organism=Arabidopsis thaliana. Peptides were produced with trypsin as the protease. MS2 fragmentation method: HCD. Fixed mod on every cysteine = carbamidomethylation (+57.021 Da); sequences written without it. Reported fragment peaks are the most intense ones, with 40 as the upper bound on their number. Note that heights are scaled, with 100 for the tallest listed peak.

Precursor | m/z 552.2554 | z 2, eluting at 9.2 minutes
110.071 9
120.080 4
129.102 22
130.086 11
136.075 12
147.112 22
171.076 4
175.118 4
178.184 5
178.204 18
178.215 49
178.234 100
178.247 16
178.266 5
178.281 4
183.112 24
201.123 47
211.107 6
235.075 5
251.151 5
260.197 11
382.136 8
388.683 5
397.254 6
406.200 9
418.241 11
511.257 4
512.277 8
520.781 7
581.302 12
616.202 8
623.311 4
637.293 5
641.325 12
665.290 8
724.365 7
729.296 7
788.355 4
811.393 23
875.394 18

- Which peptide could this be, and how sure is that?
  1) EVSM[Oxidation]EDHIK	99%

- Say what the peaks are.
  147.112: y1
260.197: y2
397.254: y3
512.277: y4
641.325: y5
788.355: y6
875.394: y7
129.102: y1-H2O
130.086: y1-NH3
623.311: y5-H2O
724.365: y6-CH4SO
811.393: y7-CH4SO
211.107: b2-H2O
201.123: a2
382.136: int EDH
110.071: imm. H